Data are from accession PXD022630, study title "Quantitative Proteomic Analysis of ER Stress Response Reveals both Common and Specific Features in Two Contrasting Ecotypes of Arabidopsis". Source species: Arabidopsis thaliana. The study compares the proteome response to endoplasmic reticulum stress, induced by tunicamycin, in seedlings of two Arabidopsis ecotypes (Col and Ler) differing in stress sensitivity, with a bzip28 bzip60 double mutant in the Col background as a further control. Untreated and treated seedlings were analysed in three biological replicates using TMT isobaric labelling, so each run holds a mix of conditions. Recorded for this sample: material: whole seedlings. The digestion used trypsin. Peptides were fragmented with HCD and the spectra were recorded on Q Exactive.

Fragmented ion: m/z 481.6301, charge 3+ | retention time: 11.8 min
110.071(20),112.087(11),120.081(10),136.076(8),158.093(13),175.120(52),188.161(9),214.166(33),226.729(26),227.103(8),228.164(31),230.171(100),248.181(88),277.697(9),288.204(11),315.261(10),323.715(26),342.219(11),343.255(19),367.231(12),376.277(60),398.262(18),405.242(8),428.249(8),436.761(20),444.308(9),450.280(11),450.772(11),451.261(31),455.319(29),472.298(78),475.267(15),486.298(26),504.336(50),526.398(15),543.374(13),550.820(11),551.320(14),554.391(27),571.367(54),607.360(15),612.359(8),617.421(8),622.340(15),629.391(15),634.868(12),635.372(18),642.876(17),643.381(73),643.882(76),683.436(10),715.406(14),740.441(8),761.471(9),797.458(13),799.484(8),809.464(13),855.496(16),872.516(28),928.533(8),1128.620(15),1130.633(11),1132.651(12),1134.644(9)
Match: (tmt)-LEVPENK(tmt)R
Match probability: 0.90
Molecular formula: C58[13C]8H113N15[15N]2O18
Precursor error: +1.8 ppm
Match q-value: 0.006
Observed mass: 1441.868 Da
Fragment annotation: 112.087 = immonium R-NH3 | 158.093 = y1-NH3 | 175.120 = y1 | 230.171 = whole tag | 315.261 = a1 | 323.715 = y3(2+) | 343.255 = b1 | 428.249 = y5-NH3(2+) | 436.761 = y5(2+) | 444.308 = a2 | 472.298 = b2 | 486.298 = y6(2+) | 543.374 = a3 | 550.820 = y7(2+) | 551.320 = y7(2+) 13C | 571.367 = b3 | 629.391 = y3-NH3 | 797.458 = b5 | 855.496 = y5-NH3 | 872.516 = y5